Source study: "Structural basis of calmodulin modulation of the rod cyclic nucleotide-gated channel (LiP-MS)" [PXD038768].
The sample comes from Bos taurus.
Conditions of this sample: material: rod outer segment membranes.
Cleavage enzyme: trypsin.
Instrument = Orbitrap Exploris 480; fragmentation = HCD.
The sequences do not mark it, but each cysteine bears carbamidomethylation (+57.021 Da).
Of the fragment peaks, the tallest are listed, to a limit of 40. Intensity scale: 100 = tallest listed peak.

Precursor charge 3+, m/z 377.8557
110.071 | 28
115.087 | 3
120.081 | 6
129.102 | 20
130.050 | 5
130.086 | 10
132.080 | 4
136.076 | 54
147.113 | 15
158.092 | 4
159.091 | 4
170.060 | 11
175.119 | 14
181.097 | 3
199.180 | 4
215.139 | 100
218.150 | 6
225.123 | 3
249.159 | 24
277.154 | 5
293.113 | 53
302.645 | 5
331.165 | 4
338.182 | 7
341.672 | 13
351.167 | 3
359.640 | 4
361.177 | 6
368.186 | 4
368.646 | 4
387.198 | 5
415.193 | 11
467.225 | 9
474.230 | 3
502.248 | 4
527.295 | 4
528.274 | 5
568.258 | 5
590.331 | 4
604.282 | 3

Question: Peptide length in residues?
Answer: Its length is 8 residues.

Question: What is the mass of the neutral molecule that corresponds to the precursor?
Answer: With 1.00728 as the proton mass, (m/z − 1.00728) × 3 = 1130.545 Da.

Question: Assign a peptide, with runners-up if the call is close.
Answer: REEIHEYR [high, 99%]

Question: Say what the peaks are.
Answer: 175.119 [y1], 338.182 [y2], 467.225 [y3], 604.282 [y4], 302.645 [y4++], 415.193 [b3], 528.274 [b4], 158.092 [y1-NH3], 387.198 [a3], 110.071 [H immonium], 136.076 [Y immonium]

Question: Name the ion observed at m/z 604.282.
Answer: Peak at m/z 604.282, assigned y4: the last 4 residues (HEYR), charge 1+.